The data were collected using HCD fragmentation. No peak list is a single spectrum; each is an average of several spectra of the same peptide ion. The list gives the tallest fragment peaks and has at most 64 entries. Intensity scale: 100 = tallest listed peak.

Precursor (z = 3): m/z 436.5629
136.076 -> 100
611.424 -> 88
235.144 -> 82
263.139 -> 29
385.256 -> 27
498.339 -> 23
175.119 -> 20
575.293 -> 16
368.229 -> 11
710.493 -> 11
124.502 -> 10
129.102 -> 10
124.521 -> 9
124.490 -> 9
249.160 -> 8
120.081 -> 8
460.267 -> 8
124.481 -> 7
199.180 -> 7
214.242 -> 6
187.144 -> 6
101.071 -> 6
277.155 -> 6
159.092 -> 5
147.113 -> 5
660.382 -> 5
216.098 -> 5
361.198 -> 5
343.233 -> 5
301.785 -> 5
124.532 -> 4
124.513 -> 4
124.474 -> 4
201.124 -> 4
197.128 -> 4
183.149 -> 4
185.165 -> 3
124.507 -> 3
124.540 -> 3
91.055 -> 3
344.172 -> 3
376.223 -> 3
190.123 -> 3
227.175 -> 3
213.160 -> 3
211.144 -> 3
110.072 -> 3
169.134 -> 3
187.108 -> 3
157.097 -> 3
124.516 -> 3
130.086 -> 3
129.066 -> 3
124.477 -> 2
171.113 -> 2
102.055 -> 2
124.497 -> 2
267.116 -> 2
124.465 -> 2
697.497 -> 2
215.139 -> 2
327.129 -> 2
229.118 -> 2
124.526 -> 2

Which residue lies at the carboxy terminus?
That is arginine (R).

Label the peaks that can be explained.
immonium Q 101.071
immonium Y 136.076
immonium W 159.092
y1 175.119
a2 249.160
b2 277.155
y2-NH3 344.172
y2 361.198
y3 460.267
y4 575.293

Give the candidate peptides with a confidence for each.
#1 YLSQQIDVWR: firm, 99%

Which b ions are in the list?
b2.